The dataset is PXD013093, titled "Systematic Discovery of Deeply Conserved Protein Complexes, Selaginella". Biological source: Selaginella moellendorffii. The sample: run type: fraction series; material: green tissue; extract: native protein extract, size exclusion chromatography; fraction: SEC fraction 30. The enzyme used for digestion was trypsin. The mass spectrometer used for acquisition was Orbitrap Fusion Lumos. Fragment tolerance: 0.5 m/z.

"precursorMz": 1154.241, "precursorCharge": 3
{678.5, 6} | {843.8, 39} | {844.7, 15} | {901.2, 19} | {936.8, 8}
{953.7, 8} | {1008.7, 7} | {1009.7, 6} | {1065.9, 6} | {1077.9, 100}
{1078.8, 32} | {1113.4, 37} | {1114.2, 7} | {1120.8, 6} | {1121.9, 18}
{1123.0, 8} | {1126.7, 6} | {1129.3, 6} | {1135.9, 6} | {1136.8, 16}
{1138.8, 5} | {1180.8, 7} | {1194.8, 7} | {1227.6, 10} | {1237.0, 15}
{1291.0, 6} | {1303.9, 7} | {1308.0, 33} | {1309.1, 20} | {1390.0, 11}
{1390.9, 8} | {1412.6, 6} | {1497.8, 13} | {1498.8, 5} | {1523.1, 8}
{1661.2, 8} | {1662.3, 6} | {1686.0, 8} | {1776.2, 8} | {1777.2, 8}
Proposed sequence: QILIGIQELLDAPNAADPAQSDAYQM[Oxidation]FIQDR (confidence 0.90)
Calculated monoisotopic mass: 3459.6980 Da | Intensity explained: 70% | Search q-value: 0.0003 | Source protein: SUMO-conjugating enzyme 1a (SCE1a, D8SBS3) | Protein positions: 112-142
Fragment matches: y5 at 678.5, y14²⁺ at 843.8, y15²⁺ at 901.2, y16²⁺ at 936.8, y7 at 953.7, b9 at 1008.7, y19²⁺ at 1077.9, y20²⁺ at 1113.4, b10 at 1121.9, b10+i at 1123.0, b11 at 1237.0, b12-NH3 at 1291.0, b12 at 1308.0, b12+i at 1309.1, y11 at 1390.0, y11+i at 1390.9, y25²⁺ at 1412.6, b16 at 1661.2, b16+i at 1662.3, y14 at 1686.0, b17 at 1776.2, b17+i at 1777.2